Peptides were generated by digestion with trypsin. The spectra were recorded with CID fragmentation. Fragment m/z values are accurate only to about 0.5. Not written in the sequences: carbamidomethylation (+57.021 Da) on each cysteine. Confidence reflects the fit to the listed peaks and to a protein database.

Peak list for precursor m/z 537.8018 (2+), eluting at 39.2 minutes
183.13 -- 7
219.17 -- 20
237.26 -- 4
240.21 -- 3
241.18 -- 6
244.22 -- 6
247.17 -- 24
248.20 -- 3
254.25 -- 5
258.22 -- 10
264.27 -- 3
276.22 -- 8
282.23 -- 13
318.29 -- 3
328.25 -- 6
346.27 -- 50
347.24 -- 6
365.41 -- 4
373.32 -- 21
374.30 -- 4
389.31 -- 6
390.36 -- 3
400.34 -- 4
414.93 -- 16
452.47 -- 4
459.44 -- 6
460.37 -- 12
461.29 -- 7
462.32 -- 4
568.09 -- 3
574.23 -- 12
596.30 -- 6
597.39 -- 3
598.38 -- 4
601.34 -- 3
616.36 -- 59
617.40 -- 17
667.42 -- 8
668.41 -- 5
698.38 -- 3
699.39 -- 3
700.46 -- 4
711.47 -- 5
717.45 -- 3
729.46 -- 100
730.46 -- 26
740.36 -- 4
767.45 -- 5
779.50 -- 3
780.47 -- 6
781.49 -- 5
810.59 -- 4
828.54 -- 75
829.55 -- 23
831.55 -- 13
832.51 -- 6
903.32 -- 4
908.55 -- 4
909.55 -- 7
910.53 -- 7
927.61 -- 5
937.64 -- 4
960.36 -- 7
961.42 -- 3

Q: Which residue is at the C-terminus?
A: The residue is lysine (K).

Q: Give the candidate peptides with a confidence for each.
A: M[+15.9949]VVIDTRPK
P(correct): 99%

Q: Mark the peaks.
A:
* 729.46 = y6
* 828.54 = y7
* 616.36 = y5
* 346.27 = b3
* 730.46 = y6 isotope
* 247.17 = b2
* 829.55 = y7 isotope
* 219.17 = a2
* 617.40 = y5 isotope
* 414.93 = y7²⁺
* 831.55 = b7
* 574.23 = b5
* 909.55 = y8-H2O
* 459.44 = b4
* 328.25 = b3-H2O
* 244.22 = y2
* 832.51 = b7 isotope
* 927.61 = y8
* 711.47 = y6-H2O
* 810.59 = y7-H2O
* 400.34 = y3
* 598.38 = y5-H2O
* 318.29 = a3

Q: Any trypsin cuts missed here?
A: No, none.

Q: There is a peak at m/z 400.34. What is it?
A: What appears at m/z 400.34 is y3, namely the last 3 residues (RPK), charge 1+.